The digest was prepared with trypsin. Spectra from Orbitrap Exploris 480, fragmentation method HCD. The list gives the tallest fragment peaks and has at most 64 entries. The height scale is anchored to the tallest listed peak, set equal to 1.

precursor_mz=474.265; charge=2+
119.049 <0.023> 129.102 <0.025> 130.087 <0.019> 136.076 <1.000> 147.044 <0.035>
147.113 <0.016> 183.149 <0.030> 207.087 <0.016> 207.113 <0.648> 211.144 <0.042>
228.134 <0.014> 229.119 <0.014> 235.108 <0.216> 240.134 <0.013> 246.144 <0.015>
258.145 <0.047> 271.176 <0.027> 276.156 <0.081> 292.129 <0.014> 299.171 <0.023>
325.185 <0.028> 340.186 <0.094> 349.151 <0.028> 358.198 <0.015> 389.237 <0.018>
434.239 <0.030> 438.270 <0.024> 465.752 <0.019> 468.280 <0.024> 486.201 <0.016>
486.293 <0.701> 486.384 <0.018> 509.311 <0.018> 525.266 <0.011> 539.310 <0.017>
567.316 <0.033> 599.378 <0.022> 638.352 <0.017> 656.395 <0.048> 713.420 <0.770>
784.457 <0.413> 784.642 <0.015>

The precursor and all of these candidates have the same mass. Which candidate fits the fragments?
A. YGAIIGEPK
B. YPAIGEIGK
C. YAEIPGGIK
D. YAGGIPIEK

Answer: D

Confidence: 0.99
What each peak is: {"147.11": "y(1)", "276.16": "y(2)", "389.24": "y(3)", "486.29": "y(4)", "599.38": "y(5)", "656.40": "y(6)", "713.42": "y(7)", "784.46": "y(8)", "235.11": "b(2)", "292.13": "b(3)", "349.15": "b(4)", "129.10": "y(1)-H2O", "130.09": "y(1)-NH3", "258.15": "y(2)-H2O", "468.28": "y(4)-H2O", "207.11": "a(2)", "465.75": "precursor-NH3 2+", "183.15": "internal IP-CO", "211.14": "internal IP", "228.13": "internal GGI", "299.17": "internal AGGI", "325.19": "internal GGIP", "340.19": "internal PIE", "136.08": "imm(Y)"}